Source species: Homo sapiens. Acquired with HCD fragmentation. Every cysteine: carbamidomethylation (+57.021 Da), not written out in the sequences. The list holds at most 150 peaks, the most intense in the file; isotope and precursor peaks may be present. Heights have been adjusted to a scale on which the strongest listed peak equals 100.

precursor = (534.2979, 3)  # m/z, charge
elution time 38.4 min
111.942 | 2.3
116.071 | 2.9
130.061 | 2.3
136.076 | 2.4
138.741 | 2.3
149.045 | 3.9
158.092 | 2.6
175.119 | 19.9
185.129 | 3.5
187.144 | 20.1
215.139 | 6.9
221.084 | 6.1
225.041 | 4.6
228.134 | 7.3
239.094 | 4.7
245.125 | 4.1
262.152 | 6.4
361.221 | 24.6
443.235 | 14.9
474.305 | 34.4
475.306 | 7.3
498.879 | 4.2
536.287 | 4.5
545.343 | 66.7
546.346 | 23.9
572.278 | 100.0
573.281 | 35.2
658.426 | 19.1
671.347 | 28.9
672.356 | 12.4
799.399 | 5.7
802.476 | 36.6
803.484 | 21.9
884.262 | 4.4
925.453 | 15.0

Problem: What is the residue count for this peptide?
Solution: 15 residues in total.

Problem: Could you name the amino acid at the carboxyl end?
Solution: Arginine (R).

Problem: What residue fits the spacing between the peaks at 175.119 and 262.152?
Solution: Observed difference: 87.033. Matching residue: serine (S). Residue mass: 87.032.

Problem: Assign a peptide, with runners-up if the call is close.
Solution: {"RQSAEVQGSLALVSR": "confident"}

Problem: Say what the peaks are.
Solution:
175.119,y1
262.152,y2
361.221,y3
474.305,y4
545.343,y5
658.426,y6
802.476,y8
443.235,b4
572.278,b5
671.347,b6
799.399,b7
158.092,y1-NH3
245.125,y2-NH3
925.453,b9-H2O
185.129,internal-LA
228.134,internal-VQ
475.306,y4 isotope
546.346,y5 isotope
573.281,b5 isotope
672.356,b6 isotope
803.484,y8 isotope

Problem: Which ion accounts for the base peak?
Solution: The ion at m/z 572.278 is b5, corresponding to the first 5 residues (RQSAE), charge 1+.